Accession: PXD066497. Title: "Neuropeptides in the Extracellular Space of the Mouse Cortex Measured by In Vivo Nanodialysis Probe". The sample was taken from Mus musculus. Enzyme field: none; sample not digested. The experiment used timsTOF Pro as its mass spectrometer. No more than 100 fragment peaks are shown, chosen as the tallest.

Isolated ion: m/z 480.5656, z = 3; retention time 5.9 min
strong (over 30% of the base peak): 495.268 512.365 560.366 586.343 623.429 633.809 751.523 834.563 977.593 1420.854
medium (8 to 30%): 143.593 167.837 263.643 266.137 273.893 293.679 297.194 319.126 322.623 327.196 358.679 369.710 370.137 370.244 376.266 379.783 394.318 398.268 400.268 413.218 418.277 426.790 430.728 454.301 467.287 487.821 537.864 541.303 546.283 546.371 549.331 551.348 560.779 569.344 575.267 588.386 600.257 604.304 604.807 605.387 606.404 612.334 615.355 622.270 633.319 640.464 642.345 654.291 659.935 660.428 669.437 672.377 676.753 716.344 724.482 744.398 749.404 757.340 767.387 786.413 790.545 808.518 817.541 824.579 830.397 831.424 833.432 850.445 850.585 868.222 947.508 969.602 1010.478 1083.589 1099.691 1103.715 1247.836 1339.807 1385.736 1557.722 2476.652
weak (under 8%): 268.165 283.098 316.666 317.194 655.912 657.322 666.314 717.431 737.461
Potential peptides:
1) SSGSSSPTHAKSAHV (very likely, 90%)
Mods: none
Molecular formula: C58H94N20O23
Monoisotopic mass: 1438.6801 Da
Precursor mass error: -3.5 ppm
Source protein: Claudin-11 (Cldn11, Q60771)
Taxon: Mus musculus
Stretches of unproven order: H9-A10, S12-V15
Fragment matches: 319.126 (b4), 413.218 (y4), 541.303 (y5), 604.807 (y12^2), 633.319 (y13^2), 749.404 (y7), 833.432 (y8-NH3), 850.445 (y8), 947.508 (y9)